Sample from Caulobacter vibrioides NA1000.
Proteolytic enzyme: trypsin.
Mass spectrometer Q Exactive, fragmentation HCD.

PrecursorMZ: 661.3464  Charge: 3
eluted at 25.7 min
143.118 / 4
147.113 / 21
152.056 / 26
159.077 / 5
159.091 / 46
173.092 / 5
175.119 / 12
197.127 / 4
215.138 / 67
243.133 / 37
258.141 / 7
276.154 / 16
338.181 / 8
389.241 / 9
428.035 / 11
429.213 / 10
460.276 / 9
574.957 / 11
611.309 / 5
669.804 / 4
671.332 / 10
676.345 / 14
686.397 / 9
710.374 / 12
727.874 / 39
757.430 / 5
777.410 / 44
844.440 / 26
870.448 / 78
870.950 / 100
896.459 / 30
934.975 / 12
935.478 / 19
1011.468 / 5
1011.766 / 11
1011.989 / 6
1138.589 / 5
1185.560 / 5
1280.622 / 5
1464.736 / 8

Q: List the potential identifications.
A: LEWVLRPEDPASEAIEK [confident]

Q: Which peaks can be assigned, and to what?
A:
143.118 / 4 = ?
147.113 / 21 = y1
152.056 / 26 = ?
159.077 / 5 = int. AS
159.091 / 46 = imm W
173.092 / 5 = ?
175.119 / 12 = ?
197.127 / 4 = ?
215.138 / 67 = a2
243.133 / 37 = b2
258.141 / 7 = y2-H2O
276.154 / 16 = y2
338.181 / 8 = ?
389.241 / 9 = y3
428.035 / 11 = ?
429.213 / 10 = b3
460.276 / 9 = y4
574.957 / 11 = ?
611.309 / 5 = ?
669.804 / 4 = ?
671.332 / 10 = y12 2+
676.345 / 14 = y6
686.397 / 9 = ?
710.374 / 12 = ?
727.874 / 39 = y13 2+
757.430 / 5 = ?
777.410 / 44 = y14 2+
844.440 / 26 = y8
870.448 / 78 = y15 2+
870.950 / 100 = y15 2+ isotope
896.459 / 30 = ?
934.975 / 12 = y16 2+
935.478 / 19 = y16 2+ isotope
1011.468 / 5 = ?
1011.766 / 11 = ?
1011.989 / 6 = ?
1138.589 / 5 = b9
1185.560 / 5 = y11
1280.622 / 5 = ?
1464.736 / 8 = ?

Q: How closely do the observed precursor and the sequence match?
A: m/z calculated: 661.3458. Resulting error: +0.9 ppm.

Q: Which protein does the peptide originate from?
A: Large-conductance mechanosensitive channel (mscL, B8H6A4), residues 57 to 73.